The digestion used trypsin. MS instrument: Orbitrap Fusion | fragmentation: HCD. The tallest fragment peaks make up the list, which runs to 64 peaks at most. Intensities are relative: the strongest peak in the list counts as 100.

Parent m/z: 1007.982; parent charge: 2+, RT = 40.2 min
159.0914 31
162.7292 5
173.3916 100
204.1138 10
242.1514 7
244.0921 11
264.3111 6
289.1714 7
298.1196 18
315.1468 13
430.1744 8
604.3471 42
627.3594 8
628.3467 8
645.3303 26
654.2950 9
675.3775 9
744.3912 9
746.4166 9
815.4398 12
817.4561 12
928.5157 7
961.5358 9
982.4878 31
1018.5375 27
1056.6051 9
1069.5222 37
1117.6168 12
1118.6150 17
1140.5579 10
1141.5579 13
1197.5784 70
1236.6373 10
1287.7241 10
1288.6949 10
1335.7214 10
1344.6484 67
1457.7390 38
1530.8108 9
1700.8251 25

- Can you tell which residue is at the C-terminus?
  Lysine, written K.

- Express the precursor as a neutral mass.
  The m/z less the proton mass (1.00728), all multiplied by 2, is 2013.949 Da.

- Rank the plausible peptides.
  1. WQDGALFGASPEEAFYVK (confidence 0.99)

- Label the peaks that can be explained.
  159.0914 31 imm(W)
162.7292 5 ?
173.3916 100 ?
204.1138 10 ?
242.1514 7 int. GAL
244.0921 11 int. QD
264.3111 6 ?
289.1714 7 ?
298.1196 18 b2-NH3
315.1468 13 b2
430.1744 8 b3
604.3471 42 ?
627.3594 8 y5
628.3467 8 ?
645.3303 26 ?
654.2950 9 b6-NH3
675.3775 9 ?
744.3912 9 ?
746.4166 9 ?
815.4398 12 ?
817.4561 12 ?
928.5157 7 ?
961.5358 9 ?
982.4878 31 y8
1018.5375 27 ?
1056.6051 9 ?
1069.5222 37 y9
1117.6168 12 ?
1118.6150 17 ?
1140.5579 10 y10
1141.5579 13 y10 iso1
1197.5784 70 y11
1236.6373 10 ?
1287.7241 10 ?
1288.6949 10 ?
1335.7214 10 ?
1344.6484 67 y12
1457.7390 38 y13
1530.8108 9 ?
1700.8251 25 y16